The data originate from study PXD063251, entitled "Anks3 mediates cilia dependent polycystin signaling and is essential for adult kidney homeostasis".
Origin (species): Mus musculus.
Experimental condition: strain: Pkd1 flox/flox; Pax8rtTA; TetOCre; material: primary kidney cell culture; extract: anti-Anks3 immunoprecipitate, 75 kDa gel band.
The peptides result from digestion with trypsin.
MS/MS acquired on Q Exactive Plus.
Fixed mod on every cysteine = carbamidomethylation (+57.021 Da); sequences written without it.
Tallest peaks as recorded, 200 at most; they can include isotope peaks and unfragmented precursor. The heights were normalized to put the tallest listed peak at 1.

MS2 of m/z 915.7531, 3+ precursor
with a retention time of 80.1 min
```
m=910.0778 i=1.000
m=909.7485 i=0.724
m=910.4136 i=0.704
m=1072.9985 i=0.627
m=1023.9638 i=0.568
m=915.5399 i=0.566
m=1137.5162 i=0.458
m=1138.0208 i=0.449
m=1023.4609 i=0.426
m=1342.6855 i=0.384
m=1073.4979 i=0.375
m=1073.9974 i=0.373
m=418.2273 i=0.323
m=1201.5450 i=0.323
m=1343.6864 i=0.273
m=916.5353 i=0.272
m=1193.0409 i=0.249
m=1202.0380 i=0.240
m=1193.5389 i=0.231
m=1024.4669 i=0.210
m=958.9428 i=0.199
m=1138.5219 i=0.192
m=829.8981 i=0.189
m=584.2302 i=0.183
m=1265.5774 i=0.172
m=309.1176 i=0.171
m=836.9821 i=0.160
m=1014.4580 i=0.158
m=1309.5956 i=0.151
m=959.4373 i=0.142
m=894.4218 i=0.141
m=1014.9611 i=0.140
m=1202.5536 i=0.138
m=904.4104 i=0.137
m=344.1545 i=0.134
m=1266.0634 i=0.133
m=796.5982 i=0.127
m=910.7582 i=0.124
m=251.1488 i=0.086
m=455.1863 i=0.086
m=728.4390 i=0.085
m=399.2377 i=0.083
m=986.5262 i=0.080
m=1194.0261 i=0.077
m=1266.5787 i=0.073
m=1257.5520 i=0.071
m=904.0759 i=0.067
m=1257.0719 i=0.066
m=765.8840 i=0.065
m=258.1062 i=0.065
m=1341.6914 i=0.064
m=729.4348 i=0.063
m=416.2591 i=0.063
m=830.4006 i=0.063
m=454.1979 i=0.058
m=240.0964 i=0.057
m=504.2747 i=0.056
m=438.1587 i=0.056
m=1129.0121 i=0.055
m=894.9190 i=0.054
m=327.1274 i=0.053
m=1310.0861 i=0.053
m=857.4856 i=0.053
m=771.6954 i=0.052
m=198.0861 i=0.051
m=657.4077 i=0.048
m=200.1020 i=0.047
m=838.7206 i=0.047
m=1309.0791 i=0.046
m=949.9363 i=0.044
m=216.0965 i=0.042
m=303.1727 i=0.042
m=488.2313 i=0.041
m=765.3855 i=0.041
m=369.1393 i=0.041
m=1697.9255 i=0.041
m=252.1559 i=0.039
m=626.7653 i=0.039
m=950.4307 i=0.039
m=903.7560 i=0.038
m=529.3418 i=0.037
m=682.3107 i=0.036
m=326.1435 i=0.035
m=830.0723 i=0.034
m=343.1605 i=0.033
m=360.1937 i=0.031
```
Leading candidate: QSQQEVEEEEREEEEEAQIIQR, firm
Mods: none | Elemental formula: C110H177N33O49 | Mass error: +0.1 ppm | Explained intensity: 71% | Bond coverage: 17 of 21 | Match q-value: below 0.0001 | Protein: Something about silencing protein 10 (Utp3, Q9JI13) | Position in protein: 145-166 | Species: Mus musculus | Residues whose order the peaks leave open: R11-E14, Q21-R22
Marked peaks:
910.0778: p-18^3+ iso1
909.7485: p-18^3+
910.4136: p-18^3+ iso2
1072.9985: y17^2+
1023.9638: y16^2+ iso1
1137.5162: y18^2+
1138.0208: y18^2+ iso1
1023.4609: y16^2+
1073.4979: y17^2+ iso1
1073.9974: y17^2+ iso2
1201.5450: y19^2+
1193.0409: y19-17^2+
1202.0380: y19^2+ iso1
1193.5389: y19-17^2+ iso1
1024.4669: y16^2+ iso2
958.9428: y15^2+
1138.5219: y18^2+ iso2
829.8981: y13^2+
584.2302: b5-17
1265.5774: y20^2+
1014.4580: y16-18^2+
959.4373: y15^2+ iso1
894.4218: y14^2+
1014.9611: y16-18^2+ iso1
344.1545: b3
455.1863: b4-17
728.4390: y6
399.2377: y3-17
986.5262: y8
1257.0719: y20-17^2+
765.8840: y12^2+ iso1
258.1062: internal QE
416.2591: y3
830.4006: y13^2+ iso1
454.1979: b4-18
240.0964: internal QE-18
1129.0121: y18-17^2+
894.9190: y14^2+ iso1
327.1274: b3-17
857.4856: y7
198.0861: b2-18
657.4077: y5
200.1020: internal AQ
1309.0791: y21^2+
949.9363: y15-18^2+
216.0965: b2
303.1727: y2
765.3855: y12^2+
950.4307: y15-18^2+ iso1
529.3418: y4
682.3107: b6-18
326.1435: b3-18